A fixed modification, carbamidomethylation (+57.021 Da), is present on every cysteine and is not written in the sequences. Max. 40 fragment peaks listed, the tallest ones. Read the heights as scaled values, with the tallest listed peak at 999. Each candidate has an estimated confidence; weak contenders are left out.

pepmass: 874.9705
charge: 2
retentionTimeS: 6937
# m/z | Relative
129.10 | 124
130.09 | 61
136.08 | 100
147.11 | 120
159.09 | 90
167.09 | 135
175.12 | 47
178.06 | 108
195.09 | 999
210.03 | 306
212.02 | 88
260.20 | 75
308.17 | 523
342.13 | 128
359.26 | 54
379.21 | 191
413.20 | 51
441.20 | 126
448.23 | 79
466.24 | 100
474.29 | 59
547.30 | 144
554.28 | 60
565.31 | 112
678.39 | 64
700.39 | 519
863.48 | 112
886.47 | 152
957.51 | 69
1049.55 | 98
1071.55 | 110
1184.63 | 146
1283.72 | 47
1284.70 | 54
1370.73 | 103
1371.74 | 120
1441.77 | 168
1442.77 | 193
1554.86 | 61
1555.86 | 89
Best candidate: GHIASVLNAWPEDVIK 0.99
Molecular formula: C80H125N21O23 | Precursor mass error: +0.4 ppm | Share of listed intensity explained: 87% | Bonds covered: 13 of 15 | Source protein: NADP-dependent malic enzyme (ME1, P48163) | Position in protein: 131-146 | Protein's organism: Homo sapiens | Stretches of unproven order: G1-H2, P11-E12
Explained peaks:
  129.10 y1-H2O
  130.09 y1-NH3
  147.11 y1
  159.09 immonium W
  167.09 a2
  195.09 b2
  260.20 y2
  308.17 b3
  342.13 int PED
  359.26 y3
  379.21 b4
  441.20 int PEDV
  448.23 b5-H2O
  466.24 b5
  474.29 y4
  547.30 b6-H2O
  554.28 int PEDVI
  565.31 b6
  678.39 b7
  700.39 y6
  863.48 b9
  886.47 y7
  957.51 y8
  1049.55 b10
  1071.55 y9
  1184.63 y10
  1370.73 y12
  1371.74 y12 M+1
  1441.77 y13
  1442.77 y13 M+1
  1554.86 y14
  1555.86 y14 M+1

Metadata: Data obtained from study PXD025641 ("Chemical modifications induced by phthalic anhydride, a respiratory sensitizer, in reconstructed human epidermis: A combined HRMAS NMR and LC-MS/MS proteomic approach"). Material from Homo sapiens was analysed. Recorded for this sample: material: reconstructed human epidermis. Protein cleavage by trypsin. Instrument = Q Exactive HF.